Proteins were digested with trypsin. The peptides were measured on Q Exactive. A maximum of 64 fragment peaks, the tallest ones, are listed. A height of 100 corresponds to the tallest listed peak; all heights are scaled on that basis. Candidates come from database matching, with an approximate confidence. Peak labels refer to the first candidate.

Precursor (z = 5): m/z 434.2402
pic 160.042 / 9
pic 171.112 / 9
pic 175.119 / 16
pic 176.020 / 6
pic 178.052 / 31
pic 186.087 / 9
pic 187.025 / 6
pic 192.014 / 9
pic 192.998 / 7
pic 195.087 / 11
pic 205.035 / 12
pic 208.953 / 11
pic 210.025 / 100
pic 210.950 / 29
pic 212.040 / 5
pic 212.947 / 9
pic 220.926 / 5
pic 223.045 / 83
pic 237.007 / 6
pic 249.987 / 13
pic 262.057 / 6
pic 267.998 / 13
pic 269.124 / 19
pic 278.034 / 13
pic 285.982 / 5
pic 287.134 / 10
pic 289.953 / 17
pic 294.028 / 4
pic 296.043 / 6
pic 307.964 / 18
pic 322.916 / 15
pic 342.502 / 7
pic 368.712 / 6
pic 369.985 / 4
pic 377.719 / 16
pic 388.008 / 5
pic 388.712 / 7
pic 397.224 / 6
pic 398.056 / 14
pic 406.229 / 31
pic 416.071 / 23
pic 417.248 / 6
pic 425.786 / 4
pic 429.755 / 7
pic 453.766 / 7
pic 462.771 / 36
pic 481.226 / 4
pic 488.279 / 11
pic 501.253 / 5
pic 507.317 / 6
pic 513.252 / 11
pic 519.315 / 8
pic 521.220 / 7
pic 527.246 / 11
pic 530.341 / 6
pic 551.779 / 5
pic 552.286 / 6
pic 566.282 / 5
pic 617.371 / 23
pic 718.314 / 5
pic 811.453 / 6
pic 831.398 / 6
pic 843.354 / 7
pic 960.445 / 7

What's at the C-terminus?
Arginine, R.

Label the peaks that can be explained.
y1 175.119, y4 530.341, y5 617.371, y6 2+ 377.719, y7 811.453, y7 2+ 406.229, y8 2+ 462.771, y9 2+ 519.315, b2 171.112, b9 2+ 501.253, y6-H2O 2+ 368.712, y7-H2O 2+ 397.224, y8-H2O 2+ 453.766

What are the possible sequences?
GILKKGDEC(cam)ELLGHSKNIR [firm]

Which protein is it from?
Elongation factor Tu, mitochondrial (TUFM, P49411, Homo sapiens), residues 285 to 303.

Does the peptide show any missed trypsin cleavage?
Yes, 3; the enzyme did not cut after K4, K5 and K16.

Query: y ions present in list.
y1, y4, y5, y6, y7, y8 and y9.

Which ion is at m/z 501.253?
m/z 501.253 is labelled b9 2+, which refers to the first 9 residues (GILKKGDEC), charge 2+.